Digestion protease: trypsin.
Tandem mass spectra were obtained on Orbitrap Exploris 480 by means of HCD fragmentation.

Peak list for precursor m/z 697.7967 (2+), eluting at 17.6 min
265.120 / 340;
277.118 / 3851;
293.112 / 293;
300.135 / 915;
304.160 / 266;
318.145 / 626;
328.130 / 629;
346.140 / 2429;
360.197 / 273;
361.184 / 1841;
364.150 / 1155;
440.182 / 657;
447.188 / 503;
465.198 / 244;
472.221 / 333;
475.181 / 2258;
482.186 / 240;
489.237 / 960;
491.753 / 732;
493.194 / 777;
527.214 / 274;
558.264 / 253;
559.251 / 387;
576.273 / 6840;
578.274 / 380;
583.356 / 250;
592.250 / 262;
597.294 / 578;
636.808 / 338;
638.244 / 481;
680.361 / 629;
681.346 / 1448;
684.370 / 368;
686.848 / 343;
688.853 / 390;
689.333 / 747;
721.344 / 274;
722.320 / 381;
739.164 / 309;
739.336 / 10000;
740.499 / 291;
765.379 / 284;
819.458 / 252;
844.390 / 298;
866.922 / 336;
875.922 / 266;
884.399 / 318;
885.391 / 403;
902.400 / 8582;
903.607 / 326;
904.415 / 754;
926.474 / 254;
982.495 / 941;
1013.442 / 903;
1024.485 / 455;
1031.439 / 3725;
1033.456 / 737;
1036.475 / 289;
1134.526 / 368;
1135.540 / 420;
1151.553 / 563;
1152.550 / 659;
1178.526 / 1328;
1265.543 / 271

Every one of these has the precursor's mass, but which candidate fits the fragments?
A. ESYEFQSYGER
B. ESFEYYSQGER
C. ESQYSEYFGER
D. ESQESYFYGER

ESFEYYSQGER (B). For the b and y ions, the match counts are 5 for A, 11 for B, 4 for C and 4 for D.

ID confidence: very strong, 99%
Ion assignments:
* 739.336 = y6
* 902.400 = y7
* 576.273 = y5
* 277.118 = int. FE
* 1031.439 = y8
* 346.140 = b3-H2O
* 475.181 = b4-H2O
* 361.184 = y3
* 1178.526 = y9
* 364.150 = b3
* 489.237 = y4
* 1013.442 = y8-H2O
* 493.194 = b4
* 440.182 = int. FEY
* 638.244 = b5-H2O
* 559.251 = y5-NH3
* 722.320 = y6-NH3
* 265.120 = int. EY-CO
* 472.221 = y4-NH3
* 884.399 = y7-H2O
* 293.112 = int. EY
* 527.214 = int. SFEY
* 1265.543 = y10
* 304.160 = y2
* 558.264 = y5-H2O
* 465.198 = a4